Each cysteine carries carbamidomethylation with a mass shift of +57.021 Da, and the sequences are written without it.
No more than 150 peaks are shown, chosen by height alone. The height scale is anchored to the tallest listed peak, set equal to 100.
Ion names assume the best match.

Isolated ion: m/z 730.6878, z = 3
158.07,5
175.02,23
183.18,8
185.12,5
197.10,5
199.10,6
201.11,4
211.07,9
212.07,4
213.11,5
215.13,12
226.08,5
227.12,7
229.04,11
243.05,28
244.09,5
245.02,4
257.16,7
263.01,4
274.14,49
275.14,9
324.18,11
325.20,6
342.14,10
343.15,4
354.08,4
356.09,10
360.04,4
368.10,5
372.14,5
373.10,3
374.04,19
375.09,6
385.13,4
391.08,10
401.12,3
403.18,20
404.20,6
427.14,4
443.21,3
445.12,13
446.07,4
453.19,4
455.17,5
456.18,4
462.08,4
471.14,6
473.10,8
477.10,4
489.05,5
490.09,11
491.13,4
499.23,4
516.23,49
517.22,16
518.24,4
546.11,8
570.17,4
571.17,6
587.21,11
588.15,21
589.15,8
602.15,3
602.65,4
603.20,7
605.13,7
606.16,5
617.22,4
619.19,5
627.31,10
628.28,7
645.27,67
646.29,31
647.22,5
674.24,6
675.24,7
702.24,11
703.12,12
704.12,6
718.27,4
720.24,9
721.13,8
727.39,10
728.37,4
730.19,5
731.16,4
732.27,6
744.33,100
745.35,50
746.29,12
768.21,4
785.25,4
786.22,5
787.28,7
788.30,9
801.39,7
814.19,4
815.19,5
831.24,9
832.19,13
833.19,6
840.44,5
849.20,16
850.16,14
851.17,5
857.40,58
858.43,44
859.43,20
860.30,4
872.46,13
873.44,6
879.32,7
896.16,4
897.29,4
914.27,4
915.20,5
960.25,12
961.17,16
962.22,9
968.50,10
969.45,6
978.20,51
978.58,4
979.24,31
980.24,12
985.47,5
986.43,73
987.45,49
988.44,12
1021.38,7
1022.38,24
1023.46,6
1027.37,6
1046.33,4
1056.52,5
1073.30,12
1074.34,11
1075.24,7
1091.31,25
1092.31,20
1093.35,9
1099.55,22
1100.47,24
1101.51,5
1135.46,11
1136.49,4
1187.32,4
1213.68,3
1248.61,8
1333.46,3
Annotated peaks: [(175.02, "y1 +R"), (274.14, "y2 +V"), (403.18, "y3 +E"), (516.23, "y4 +L"), (645.27, "y5 +E"), (744.33, "y6 +V"), (857.40, "y7 +L"), (986.43, "y8 +E"), (1099.55, "y9 +L"), (391.08, "b3 +QDM(+15.99)"), (490.09, "b4 +V"), (605.13, "b5 +D"), (720.24, "b6 +D"), (849.20, "b7 +E"), (978.20, "b8 +E"), (1091.31, "b9 +L"), (546.11, "b9 2+"), (1333.46, "b11 +LE"), (385.13, "y3-H2O"), (499.23, "y4-NH3"), (627.31, "y5-H2O"), (840.44, "y7-NH3"), (968.50, "y8-H2O"), (1022.38, "y17-H2O 2+"), (374.04, "b3-NH3"), (473.10, "b4-NH3"), (587.21, "b5-H2O"), (588.15, "b5-NH3"), (702.24, "b6-H2O"), (703.12, "b6-NH3"), (831.24, "b7-H2O"), (832.19, "b7-NH3"), (960.25, "b8-H2O"), (961.17, "b8-NH3"), (1073.30, "b9-H2O"), (375.09, "b3-NH3 iso1"), (404.20, "y3 iso1"), (491.13, "b4 iso1"), (517.22, "y4 iso1"), (589.15, "b5-NH3 iso1"), (646.29, "y5 iso1"), (704.12, "b6-NH3 iso1"), (745.35, "y6 iso1"), (833.19, "b7-NH3 iso1"), (962.22, "b8-NH3 iso1"), (987.45, "y8 iso1"), (1092.31, "b9 iso1")]
Putative peptide: QDM(+15.99)VDDEELLELVELEVR
Assignment confidence: 0.99
Other possibilities: none
Modified residues: oxidation on M3
Molecular formula: C92H152N22O37S
Monoisotopic mass: 2189.0409 Da
Precursor mass error: +0.3 ppm
Matched intensity: 58%
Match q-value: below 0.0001
Taxon: Trichodesmium erythraeum
Order not fixed by the main ion series: Q1-M3

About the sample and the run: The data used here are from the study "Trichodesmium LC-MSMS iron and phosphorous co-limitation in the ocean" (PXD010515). This sample is of Trichodesmium erythraeum IMS101 origin. The sample: strain: IMS101. Proteins were subjected to digestion with trypsin. Spectra from Orbitrap Fusion. Fragment m/z values are accurate only to about 0.5.